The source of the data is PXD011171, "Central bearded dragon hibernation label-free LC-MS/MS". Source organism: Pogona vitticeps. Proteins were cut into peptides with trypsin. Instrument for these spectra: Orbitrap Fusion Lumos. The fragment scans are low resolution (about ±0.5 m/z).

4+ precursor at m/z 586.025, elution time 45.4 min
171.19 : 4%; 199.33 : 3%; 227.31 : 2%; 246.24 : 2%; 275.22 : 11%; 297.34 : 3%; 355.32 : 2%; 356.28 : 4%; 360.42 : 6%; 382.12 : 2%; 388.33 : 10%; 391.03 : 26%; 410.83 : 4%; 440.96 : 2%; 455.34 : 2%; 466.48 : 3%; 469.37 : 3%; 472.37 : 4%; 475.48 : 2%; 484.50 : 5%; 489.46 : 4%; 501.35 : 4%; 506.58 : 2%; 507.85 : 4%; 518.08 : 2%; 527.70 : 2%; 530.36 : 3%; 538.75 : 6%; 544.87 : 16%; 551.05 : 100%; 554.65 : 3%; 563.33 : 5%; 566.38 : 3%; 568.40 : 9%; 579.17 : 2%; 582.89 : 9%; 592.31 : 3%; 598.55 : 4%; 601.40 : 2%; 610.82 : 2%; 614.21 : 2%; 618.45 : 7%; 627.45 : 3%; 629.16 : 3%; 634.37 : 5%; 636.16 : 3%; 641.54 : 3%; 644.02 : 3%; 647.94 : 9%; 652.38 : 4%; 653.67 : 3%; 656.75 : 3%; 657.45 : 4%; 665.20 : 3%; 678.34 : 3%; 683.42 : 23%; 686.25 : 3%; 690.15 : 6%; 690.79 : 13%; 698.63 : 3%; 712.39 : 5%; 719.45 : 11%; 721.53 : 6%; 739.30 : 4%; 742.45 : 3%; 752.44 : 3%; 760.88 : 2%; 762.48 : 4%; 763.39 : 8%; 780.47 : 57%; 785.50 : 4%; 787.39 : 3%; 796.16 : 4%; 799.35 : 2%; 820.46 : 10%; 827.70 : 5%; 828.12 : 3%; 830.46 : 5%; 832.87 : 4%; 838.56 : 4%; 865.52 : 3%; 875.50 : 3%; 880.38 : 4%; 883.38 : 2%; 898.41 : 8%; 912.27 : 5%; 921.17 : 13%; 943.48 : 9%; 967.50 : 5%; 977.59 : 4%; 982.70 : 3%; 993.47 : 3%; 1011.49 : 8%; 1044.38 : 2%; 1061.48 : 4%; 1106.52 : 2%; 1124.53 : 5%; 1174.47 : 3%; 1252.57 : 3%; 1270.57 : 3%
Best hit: NC[Carbamidomethyl]IIWGNHSSTQYPDVNHAK
Confidence: firm, 99%
Could also be: none close
Modified residues: carbamidomethylation on C2
Elemental formula: C101H149N31O32S
Monoisotopic mass: 2340.0706 Da
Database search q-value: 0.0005
Organism: Pogona vitticeps
Neutral mass: 2340.071 Da
Fragment matches:
mz,ion
355.32,y3
469.37,y4
568.40,y5
683.42,y6
780.47,y7
391.03,y7²⁺
943.48,y8
742.45,y13²⁺
921.17,y16²⁺
275.22,b2
388.33,b3
501.35,b4
1270.57,b11
762.48,y7-H2O
763.39,y7-NH3
690.79,b12-H2O²⁺